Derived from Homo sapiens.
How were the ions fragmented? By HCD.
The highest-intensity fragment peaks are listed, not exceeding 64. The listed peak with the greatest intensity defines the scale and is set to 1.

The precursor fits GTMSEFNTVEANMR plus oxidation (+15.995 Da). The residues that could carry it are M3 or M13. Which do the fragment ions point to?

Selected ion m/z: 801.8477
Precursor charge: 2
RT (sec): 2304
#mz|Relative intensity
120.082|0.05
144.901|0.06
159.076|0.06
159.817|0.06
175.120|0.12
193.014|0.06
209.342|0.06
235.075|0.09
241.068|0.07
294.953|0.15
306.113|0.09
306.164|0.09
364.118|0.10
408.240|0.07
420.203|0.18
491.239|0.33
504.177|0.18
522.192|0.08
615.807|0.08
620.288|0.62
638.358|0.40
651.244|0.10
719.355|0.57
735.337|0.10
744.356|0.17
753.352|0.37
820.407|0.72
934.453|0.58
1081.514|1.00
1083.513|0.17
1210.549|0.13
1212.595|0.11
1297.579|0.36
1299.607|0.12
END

Site assignment: M3 (GTM[+15.9949]SEFNTVEANMR). Checked against y5 at 620.288, y7 at 820.407 and y9 at 1081.514: M3 fits, no fit for M13.

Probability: 0.99
Peak assignments: [(120.082, "imm F"), (159.076, "b2"), (175.120, "y1"), (235.075, "int M[+15.9949]S"), (306.113, "b3"), (306.164, "y2"), (364.118, "int M[+15.9949]SE"), (420.203, "y3"), (491.239, "y4"), (504.177, "b5-H2O"), (522.192, "b5"), (620.288, "y5"), (651.244, "b6-H2O"), (719.355, "y6"), (820.407, "y7"), (934.453, "y8"), (1081.514, "y9"), (1210.549, "y10"), (1297.579, "y11")]